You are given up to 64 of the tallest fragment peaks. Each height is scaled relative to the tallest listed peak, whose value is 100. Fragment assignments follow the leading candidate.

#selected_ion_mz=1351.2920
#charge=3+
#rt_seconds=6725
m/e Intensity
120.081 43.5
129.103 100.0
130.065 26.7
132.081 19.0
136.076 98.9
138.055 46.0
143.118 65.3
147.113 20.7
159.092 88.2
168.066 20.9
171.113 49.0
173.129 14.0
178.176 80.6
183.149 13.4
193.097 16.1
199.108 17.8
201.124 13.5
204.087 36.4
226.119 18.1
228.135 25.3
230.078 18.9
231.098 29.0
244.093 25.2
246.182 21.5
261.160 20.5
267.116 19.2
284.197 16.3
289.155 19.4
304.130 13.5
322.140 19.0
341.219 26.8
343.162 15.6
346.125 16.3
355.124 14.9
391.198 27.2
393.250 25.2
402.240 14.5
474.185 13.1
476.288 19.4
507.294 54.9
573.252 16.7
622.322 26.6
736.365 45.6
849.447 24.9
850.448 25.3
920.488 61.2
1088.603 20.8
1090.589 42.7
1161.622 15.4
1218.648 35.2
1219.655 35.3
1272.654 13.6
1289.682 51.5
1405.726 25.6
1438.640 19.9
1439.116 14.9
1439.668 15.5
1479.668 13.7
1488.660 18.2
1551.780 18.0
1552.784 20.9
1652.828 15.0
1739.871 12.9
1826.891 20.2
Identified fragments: 147.113 -> y1 +K, 246.182 -> y2 +V, 393.250 -> y3 +F, 507.294 -> y4 +N, 622.322 -> y5 +D, 736.365 -> y6 +N, 849.447 -> y7 +L, 920.488 -> y8 +A, 1090.589 -> y10 +GI, 1161.622 -> y11 +A, 1218.648 -> y12 +G, 1289.682 -> y13 +A, 1551.780 -> y15 +FD, 1652.828 -> y16 +T, 1739.871 -> y17 +S, 1826.891 -> y18 +S, 171.113 -> b2 +GI, 284.197 -> b3 +L, 341.219 -> b4 +G, 129.103 -> y1-H2O, 1272.654 -> y13-NH3, 143.118 -> a2, 228.135 -> int(QV), 230.078 -> int(ND), 231.098 -> int(TE), 244.093 -> int(DQ), 304.130 -> int(GYT-H2O), 322.140 -> int(GYT), 343.162 -> int(DQV), 346.125 -> int(TED), 474.185 -> int(TEDQ), 120.081 -> Imm-F, 136.076 -> Imm-Y, 850.448 -> y7 iso1, 1219.655 -> y12 iso1, 1552.784 -> y15 iso1
Candidate peptides:
  GILGYTEDQVVSC[Carbamidomethyl]DFNSN[Deamidated]SHSSTFDAGAGIALNDNFVK isolated at M+1, probability 30%
  GILGYTEDQVVSC[Carbamidomethyl]DFN[Deamidated]SNSHSSTFDAGAGIALNDNFVK isolated at M+1, probability 30%
  GILGYTEDQVVSC[Carbamidomethyl]DFN[Deamidated]SN[Deamidated]SHSSTFDAGAGIALNDNFVK, probability 20%
  anything else, probability 20%
The extra dalton could be deamidation or an isotope peak.
Observed mass: 4050.854 Da (M+1 peak)

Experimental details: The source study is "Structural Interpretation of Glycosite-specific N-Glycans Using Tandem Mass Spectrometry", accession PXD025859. Recorded for this sample: organism: Mus musculus; material: brain; treatment: hexosaminidase. Digestion protease: trypsin. Precursors were fragmented using HCD; instrument: Orbitrap Fusion Lumos.